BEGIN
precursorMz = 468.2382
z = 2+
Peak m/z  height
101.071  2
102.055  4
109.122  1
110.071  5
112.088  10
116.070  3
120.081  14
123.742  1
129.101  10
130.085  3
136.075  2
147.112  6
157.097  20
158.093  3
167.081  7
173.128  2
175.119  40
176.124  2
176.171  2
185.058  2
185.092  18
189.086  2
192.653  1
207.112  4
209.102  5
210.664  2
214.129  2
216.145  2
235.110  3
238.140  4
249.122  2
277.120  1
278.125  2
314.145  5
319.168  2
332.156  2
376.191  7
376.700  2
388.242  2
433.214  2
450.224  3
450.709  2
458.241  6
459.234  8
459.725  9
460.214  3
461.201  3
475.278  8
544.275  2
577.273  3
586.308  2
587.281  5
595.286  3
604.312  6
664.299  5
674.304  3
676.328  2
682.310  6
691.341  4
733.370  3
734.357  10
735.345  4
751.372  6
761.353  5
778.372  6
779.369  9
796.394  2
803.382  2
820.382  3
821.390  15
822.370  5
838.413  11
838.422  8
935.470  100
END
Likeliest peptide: PSFESGRR
Assignment confidence: confident
Modified residues: none
Calculated monoisotopic mass: 934.4621 Da
Error: -0.2 ppm
Intensity explained: 68%
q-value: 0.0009
Observed mass: 934.462 Da
Order taken from the database: G6-R7
Explained peaks: [(175.119, "y1"), (388.242, "y3"), (475.278, "y4"), (238.140, "y4^2"), (604.312, "y5"), (751.372, "y6"), (376.191, "y6^2"), (838.413, "y7"), (185.092, "b2"), (332.156, "b3"), (461.201, "b4"), (761.353, "b7"), (158.093, "y1-NH3"), (458.241, "y4-NH3"), (586.308, "y5-H2O"), (587.281, "y5-NH3"), (733.370, "y6-H2O"), (734.357, "y6-NH3"), (821.390, "y7-NH3"), (167.081, "b2-H2O"), (314.145, "b3-H2O"), (157.097, "a2"), (459.234, "precursor-H2O^2"), (459.725, "precursor-NH3^2"), (935.470, "precursor"), (214.129, "GR internal"), (102.055, "immonium E"), (120.081, "immonium F"), (176.124, "y1 M+1")]

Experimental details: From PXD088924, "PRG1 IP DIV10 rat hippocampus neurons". The sample comes from Rattus norvegicus. The sample: material: primary hippocampal neurons, immunoprecipitate; time: 10 days in vitro. Proteins were cut into peptides with trypsin. Note that the instrument was Q Exactive HF-X. These are deconvoluted peaks, so an ion of higher charge, the precursor included, can appear at its 1+ m/z.